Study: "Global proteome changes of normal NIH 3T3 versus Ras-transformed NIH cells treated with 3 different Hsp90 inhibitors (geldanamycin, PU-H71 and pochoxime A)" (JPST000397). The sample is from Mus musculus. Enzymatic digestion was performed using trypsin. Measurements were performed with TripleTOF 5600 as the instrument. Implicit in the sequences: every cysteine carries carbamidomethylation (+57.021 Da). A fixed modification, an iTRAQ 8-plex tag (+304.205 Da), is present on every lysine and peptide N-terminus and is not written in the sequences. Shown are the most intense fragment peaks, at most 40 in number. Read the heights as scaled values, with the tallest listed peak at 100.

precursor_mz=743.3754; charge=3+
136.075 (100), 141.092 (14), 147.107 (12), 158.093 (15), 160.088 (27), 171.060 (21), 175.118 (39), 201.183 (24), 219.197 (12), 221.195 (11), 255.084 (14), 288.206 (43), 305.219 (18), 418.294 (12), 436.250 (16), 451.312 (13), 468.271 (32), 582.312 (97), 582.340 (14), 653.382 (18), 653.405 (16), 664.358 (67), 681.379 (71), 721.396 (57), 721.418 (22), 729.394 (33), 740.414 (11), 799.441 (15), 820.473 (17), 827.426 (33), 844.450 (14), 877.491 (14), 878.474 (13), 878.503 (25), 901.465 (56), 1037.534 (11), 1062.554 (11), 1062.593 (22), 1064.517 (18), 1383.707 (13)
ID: MLDYLQGSGETPQTDIR [high]
Elemental formula: C88[13C]7H154N25[15N]O33S | Error: -2.4 ppm | Protein's organism: Mus musculus | Measured neutral mass: 2227.104 Da | Residues the ladder does not order: L2-D3, L5-T11, P12-D15
Matched peaks:
- imm Y, 136.075
- y1-NH3, 158.093
- y1, 175.118
- y2, 288.206
- b1, 436.250
- b3, 664.358
- y6, 729.394
- b4, 827.426
- y13-H2O, 1383.707